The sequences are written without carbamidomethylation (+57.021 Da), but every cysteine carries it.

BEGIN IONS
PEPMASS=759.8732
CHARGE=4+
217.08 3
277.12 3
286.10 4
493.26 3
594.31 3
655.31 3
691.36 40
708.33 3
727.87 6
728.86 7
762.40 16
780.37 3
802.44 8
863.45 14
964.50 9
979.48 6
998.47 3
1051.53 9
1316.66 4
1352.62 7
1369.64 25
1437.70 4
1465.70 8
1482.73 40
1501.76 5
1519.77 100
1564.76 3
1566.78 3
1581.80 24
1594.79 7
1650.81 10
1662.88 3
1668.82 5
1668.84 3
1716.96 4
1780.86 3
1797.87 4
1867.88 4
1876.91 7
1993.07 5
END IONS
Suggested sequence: KEGD(-18.01)DKPQVFENIVSESTSTTAPTSSATK (40%); KEGDD(-18.01)KPQVFENIVSESTSTTAPTSSATK (40%); KE(-18.01)GDDKPQVFENIVSESTSTTAPTSSATK (10%)
These differ only in where the modification sits.
Observed mass: 3035.464 Da
Peak identities under the best match: 493.26 is y5, 594.31 is y6, 691.36 is y7, 762.40 is y8, 863.45 is y9, 964.50 is y10, 1051.53 is y11, 655.31 is b6, 979.48 is b9, 1369.64 is b12, 1482.73 is b13, 1581.80 is b14, 1668.82 is b15, 1797.87 is b16, 1352.62 is b12-NH3, 1465.70 is b13-NH3, 1564.76 is b14-NH3, 1650.81 is b15-H2O, 1867.88 is b17-NH3, 217.08 is internal-SE, 277.12 is internal-FE

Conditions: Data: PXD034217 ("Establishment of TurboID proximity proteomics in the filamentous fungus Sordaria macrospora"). Material from Sordaria macrospora was analysed. Conditions of this sample: material: mycelium; medium: Sordaria Westergaard's medium with 50 nM biotin and 40 mg/L arginine; time: 4 days growth; treatment: biotin boost 10 µM, 30 min; extract: biotin affinity purification (Strep-Tactin). Enzyme: trypsin. The peptides were measured on Q Exactive HF. Peaks come from MaxQuant's processed lists, in which most multiply charged fragments are given as 1+.